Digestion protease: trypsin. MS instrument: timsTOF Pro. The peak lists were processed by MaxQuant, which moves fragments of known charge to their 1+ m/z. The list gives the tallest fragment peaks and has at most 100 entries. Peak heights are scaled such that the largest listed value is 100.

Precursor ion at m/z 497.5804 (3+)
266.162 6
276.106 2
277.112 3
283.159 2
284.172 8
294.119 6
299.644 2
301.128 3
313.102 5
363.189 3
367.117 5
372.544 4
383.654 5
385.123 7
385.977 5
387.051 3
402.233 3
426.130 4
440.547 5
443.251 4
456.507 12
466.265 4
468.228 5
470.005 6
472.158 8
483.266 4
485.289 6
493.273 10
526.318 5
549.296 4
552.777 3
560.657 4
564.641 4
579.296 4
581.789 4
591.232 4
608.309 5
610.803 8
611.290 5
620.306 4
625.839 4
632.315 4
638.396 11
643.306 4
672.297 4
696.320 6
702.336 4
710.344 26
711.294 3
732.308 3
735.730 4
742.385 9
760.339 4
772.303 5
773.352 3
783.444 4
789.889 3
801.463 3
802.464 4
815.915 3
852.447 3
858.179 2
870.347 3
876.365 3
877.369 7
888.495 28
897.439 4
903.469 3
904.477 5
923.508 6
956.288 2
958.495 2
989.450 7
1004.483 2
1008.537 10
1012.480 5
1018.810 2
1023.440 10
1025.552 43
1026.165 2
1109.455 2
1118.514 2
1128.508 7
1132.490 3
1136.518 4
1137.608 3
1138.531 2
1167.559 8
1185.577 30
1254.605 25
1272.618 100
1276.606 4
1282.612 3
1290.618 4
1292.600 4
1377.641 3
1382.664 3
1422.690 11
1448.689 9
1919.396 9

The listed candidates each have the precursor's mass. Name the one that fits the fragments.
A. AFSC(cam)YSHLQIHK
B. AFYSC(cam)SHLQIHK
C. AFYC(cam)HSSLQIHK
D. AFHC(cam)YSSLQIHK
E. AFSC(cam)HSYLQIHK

E

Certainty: 99%
Annotated peaks:
y2: 284.172
y5: 638.396
y6: 801.463
y7: 888.495
y8: 1025.552
y9: 1185.577
y10: 1272.618
y11^2+: 710.344
y2-H2O: 266.162
y8-NH3: 1008.537
y9-H2O: 1167.559
y10-H2O: 1254.605
SC(cam)HS internal: 472.158